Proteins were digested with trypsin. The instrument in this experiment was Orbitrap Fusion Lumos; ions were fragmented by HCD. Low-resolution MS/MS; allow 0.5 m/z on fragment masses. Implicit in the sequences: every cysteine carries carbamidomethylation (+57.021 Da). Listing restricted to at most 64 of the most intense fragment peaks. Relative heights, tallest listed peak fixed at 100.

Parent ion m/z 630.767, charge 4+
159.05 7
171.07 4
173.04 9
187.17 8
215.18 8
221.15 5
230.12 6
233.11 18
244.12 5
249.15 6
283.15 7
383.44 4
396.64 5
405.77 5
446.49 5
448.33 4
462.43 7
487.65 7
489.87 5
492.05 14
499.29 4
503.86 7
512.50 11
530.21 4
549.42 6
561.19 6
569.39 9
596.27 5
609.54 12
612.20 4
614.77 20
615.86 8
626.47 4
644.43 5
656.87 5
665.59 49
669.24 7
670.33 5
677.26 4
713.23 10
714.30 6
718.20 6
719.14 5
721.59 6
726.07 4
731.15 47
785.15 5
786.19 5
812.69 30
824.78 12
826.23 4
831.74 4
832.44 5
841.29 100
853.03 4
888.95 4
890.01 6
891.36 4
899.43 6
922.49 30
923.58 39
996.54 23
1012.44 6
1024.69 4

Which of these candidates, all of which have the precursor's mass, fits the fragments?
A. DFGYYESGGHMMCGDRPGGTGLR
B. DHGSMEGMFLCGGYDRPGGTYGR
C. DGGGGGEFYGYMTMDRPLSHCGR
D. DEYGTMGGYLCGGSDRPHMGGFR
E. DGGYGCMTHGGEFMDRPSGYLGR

Candidate C: DGGGGGEFYGYMTMDRPLSHCGR. Compare the matched b and y ions: 3 for A, 5 for B, 19 for C, 2 for D and 8 for E.

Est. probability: 0.99
Peak labels: 492.05: y8^2, 614.77: y10^2, 665.59: y11^2, 731.15: y12^2, 812.69: y13^2, 841.29: y14^2, 922.49: y15^2, 173.04: b2, 230.12: b3, 530.21: b7, 677.26: b8, 596.27: b12^2, 609.54: y15-H2O^3